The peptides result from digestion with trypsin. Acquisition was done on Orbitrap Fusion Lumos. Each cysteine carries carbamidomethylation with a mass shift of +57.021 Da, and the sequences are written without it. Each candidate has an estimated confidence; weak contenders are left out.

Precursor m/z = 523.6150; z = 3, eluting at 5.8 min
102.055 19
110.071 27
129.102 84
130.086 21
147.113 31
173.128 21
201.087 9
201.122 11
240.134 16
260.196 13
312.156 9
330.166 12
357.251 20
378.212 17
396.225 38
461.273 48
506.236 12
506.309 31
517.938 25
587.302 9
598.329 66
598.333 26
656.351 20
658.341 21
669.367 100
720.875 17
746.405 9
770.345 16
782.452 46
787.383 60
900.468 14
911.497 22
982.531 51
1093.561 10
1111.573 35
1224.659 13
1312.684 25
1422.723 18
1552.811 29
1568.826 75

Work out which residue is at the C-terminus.
The residue is lysine (K).

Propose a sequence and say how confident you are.
- KESLEAEIAHSQVK (prob. 0.99)

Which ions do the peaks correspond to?
102.055 → imm E
110.071 → imm H
129.102 → y1-H2O
130.086 → y1-NH3
147.113 → y1
173.128 → SL-CO internal
201.087 → EA internal
201.122 → SL internal
240.134 → b2-H2O
312.156 → ESL-H2O internal
330.166 → ESL internal
461.273 → y4
517.938 → parent-NH3³⁺
587.302 → b5
598.329 → y5
656.351 → y12²⁺
658.341 → b6
669.367 → y6
720.875 → y13²⁺
782.452 → y7
787.383 → b7
900.468 → b8
911.497 → y8
982.531 → y9
1093.561 → y10-H2O
1111.573 → y10
1224.659 → y11
1422.723 → b13
1568.826 → parent

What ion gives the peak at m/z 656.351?
Peak m/z 656.351 -> y12²⁺: the last 12 residues (SLEAEIAHSQVK), charge 2+.